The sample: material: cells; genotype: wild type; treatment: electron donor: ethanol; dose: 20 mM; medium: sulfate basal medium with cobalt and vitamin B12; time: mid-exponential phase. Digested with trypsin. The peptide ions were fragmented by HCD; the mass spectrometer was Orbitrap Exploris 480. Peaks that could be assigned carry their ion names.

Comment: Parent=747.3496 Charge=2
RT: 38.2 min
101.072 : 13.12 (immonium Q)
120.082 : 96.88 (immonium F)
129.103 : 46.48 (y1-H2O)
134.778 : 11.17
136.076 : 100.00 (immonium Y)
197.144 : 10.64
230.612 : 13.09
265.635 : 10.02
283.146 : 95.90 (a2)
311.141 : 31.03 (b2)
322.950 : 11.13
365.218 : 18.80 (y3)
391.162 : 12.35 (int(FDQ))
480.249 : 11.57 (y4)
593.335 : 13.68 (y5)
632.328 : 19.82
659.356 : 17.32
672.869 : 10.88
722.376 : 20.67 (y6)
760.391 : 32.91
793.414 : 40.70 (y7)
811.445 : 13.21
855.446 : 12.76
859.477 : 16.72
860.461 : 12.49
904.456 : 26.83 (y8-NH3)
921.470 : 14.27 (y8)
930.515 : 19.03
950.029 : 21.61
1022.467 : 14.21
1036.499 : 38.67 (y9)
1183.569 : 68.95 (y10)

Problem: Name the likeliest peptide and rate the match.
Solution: YFFDQAELDAFK
Estimated confidence: probable
Other candidates: none in contention

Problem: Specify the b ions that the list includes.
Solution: b2.

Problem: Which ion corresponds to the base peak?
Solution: The annotation at m/z 136.076 is immonium Y, which stands for the immonium ion of tyrosine.

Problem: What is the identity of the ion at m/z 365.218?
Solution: The m/z 365.218 peak is y3, meaning the last 3 residues (AFK), charge 1+.

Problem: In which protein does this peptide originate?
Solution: DUF169 domain-containing protein (C3Y92_03800, A0A4P6HJ04, Solidesulfovibrio carbinolicus), residues 28 to 39.